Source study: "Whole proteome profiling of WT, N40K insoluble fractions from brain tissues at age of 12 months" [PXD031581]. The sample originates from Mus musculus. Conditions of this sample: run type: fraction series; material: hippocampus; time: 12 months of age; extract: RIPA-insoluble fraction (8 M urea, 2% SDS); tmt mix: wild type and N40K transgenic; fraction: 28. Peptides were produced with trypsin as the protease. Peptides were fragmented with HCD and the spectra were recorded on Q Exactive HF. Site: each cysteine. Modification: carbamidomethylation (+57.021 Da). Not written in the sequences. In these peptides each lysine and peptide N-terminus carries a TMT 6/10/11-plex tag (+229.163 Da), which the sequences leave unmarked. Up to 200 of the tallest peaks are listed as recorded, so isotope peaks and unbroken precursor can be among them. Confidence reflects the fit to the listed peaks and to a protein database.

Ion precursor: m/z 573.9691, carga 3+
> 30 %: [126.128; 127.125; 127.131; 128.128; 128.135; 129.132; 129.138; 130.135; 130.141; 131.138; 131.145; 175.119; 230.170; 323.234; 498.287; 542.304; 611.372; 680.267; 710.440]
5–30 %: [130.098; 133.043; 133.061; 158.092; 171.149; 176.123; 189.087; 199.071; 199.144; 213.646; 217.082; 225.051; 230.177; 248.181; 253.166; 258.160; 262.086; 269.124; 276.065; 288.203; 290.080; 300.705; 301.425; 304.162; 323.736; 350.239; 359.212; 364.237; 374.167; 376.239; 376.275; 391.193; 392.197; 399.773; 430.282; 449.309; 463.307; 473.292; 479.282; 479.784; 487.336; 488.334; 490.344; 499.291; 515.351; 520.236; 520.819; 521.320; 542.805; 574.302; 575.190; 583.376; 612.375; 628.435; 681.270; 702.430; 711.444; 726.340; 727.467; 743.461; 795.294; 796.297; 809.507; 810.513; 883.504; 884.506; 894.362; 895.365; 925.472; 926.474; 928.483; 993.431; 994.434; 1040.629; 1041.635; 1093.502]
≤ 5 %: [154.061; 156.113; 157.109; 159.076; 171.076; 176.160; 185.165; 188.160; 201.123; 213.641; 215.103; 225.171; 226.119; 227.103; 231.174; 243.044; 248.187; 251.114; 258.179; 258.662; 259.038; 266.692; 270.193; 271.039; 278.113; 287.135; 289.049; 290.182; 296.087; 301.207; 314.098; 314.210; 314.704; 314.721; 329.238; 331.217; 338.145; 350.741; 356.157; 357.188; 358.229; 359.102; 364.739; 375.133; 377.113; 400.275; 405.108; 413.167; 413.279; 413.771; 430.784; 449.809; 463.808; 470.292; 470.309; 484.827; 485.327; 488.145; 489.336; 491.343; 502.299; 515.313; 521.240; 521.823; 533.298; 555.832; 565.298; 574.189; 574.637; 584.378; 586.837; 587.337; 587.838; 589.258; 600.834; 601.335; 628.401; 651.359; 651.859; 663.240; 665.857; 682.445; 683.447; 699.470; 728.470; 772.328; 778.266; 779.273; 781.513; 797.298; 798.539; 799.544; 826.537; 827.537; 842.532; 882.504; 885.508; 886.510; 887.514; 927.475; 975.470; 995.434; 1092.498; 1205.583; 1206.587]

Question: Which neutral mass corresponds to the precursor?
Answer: Subtract 1.00728 from the m/z and multiply the result by 3: 1718.885 Da.

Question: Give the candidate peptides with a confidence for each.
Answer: ERLVVVDCESER
Estimated probability: 0.99
Also possible: nothing close

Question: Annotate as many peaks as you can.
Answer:
126.13 tag reporter
127.13 tag reporter
127.13 tag reporter
128.13 tag reporter
128.14 tag reporter
129.13 tag reporter
129.14 tag reporter
130.14 tag reporter
130.14 tag reporter
131.14 tag reporter
131.15 tag reporter
133.04 imm(C(cam))
157.11 y1-H2O
158.09 y1-NH3
175.12 y1
176.12 y1 isotope
230.17 intact tag
231.17 intact tag isotope
258.16 b2++
258.66 b2++ isotope
287.14 y2-NH3
304.16 y2
314.70 b3++
331.22 a1
359.10 internal CES-H2O
359.21 b1
364.24 b4++
364.74 b4++ isotope
374.17 y3-NH3
375.13 internal VDC
377.11 internal CES
391.19 y3
392.20 y3 isotope
405.11 internal DCE
413.77 b5++
463.31 b6++
463.81 b6++ isotope
498.29 b2-NH3
499.29 b2-NH3 isotope
515.31 b2
520.24 y4
520.82 b7++
521.24 y4 isotope
521.32 b7++ isotope
521.82 b7++ 2nd isotope
600.83 b8++
601.34 b8++ isotope
611.37 b3-NH3
612.38 b3-NH3 isotope
628.40 b3
663.24 y5-NH3
680.27 y5
681.27 y5 isotope
699.47 a4
710.44 b4-NH3
711.44 b4-NH3 isotope
727.47 b4
728.47 b4 isotope
778.27 y6-NH3
779.27 y6-NH3 isotope
795.29 y6
796.30 y6 isotope
797.30 y6 2nd isotope
798.54 a5
809.51 b5-NH3
810.51 b5-NH3 isotope
826.54 b5
894.36 y7
895.37 y7 isotope
993.43 y8
994.43 y8 isotope
995.43 y8 2nd isotope
1040.63 b7
1041.64 b7 isotope
1092.50 y9
1093.50 y9 isotope
1205.58 y10

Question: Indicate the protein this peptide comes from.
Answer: Glutamate receptor 1 (Gria1, P23818), residues 197 to 208.

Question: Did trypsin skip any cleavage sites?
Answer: Total missed: 1 (after R2).

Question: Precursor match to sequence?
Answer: Against the calculated m/z of 573.9681, the error is +1.8 ppm.

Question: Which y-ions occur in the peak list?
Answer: y1, y2, y3, y4, y5, y6, y7, y8, y9 and y10.